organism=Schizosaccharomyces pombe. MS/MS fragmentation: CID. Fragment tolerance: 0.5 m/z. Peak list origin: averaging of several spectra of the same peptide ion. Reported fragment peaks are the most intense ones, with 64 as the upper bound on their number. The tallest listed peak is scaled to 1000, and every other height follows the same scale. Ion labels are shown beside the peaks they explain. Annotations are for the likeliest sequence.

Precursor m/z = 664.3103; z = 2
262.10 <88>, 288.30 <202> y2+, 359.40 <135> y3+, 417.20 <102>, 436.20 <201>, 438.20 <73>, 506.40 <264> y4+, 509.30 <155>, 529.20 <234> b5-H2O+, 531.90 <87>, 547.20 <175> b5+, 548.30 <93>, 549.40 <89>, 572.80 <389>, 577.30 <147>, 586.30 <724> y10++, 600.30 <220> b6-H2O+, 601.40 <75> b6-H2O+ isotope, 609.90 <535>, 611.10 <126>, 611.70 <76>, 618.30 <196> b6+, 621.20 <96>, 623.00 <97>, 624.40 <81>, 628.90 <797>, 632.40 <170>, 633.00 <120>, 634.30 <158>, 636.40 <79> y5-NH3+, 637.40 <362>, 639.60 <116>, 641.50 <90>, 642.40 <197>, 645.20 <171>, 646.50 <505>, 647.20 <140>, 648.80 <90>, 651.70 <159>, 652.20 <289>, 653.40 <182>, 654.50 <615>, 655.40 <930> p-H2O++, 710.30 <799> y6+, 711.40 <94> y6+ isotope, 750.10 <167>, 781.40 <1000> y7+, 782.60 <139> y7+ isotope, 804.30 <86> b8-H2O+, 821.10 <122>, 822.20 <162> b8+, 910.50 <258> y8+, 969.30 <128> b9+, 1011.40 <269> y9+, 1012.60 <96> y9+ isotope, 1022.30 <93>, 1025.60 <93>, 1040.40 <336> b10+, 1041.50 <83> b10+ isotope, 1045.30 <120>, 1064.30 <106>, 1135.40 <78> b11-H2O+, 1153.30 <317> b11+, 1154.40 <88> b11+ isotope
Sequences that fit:
1) GVC[Carbamidomethyl]TEAGM[Oxidation]FALR (very high)
Modifications: carbamidomethylation on C3 and oxidation on M8 | Chemical formula: C55H90N16O18S2 | Bond coverage: 9 of 11 | Protein match: 26S proteasome regulatory subunit 8 homolog (let1, P41836) | Position in protein: 358-369 | Order not shown by the fragments: G1-V2, G7-M8